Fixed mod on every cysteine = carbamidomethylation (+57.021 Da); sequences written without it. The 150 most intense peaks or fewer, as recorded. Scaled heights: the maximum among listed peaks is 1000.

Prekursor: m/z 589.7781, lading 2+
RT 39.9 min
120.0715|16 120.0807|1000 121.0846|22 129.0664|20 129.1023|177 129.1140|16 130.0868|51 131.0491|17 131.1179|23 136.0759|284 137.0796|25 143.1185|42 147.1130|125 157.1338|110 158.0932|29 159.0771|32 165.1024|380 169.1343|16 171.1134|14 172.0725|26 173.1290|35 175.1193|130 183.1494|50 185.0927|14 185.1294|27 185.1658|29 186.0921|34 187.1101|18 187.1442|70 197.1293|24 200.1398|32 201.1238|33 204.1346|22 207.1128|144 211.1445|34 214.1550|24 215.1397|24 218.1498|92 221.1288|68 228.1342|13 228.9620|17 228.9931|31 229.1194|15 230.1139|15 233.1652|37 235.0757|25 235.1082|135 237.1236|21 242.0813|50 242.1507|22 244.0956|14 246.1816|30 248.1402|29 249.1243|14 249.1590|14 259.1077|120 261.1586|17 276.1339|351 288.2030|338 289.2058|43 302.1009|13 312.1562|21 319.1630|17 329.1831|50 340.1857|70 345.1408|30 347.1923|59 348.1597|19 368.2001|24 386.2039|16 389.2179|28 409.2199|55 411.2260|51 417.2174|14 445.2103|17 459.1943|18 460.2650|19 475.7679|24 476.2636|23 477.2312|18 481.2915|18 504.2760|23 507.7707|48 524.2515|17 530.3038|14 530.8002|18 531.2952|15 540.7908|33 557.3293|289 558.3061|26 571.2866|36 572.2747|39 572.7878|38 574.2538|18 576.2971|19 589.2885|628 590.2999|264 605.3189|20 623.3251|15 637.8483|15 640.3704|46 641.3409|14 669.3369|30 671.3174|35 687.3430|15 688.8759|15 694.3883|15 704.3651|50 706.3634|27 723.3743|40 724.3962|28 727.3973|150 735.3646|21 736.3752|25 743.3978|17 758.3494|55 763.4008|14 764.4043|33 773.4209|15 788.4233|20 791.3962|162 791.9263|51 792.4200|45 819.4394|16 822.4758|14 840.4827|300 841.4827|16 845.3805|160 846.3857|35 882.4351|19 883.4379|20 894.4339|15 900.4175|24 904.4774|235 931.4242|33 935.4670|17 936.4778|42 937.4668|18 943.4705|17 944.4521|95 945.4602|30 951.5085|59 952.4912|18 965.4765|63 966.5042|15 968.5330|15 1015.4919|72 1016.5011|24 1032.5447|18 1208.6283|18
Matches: {"YAVSSFDYAR": "confident"}
Molecular formula: C54H75N13O17
Theoretical neutral mass: 1177.5404 Da
Backbone bonds with an ion: 8 of 9
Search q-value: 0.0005
Measured neutral mass: 1177.542 Da
Assignments: [(120.08, "immonium F"), (121.08, "immonium F iso1"), (129.11, "immonium R"), (136.08, "immonium Y"), (137.08, "immonium Y iso1"), (158.09, "y1-NH3"), (175.12, "y1"), (207.11, "a2"), (235.11, "b2"), (409.22, "y3"), (524.25, "y4"), (671.32, "y5"), (758.35, "y6"), (845.38, "y7"), (846.39, "y7 iso1"), (944.45, "y8"), (945.46, "y8 iso1"), (1015.49, "y9"), (1016.50, "y9 iso1")]

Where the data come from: Recorded for this sample: organism: Metallosphaera javensis; material: whole cells; treatment: none (host monoculture). Peptides were produced with trypsin as the protease. The instrument was Orbitrap Exploris 480, and the fragmentation method was HCD.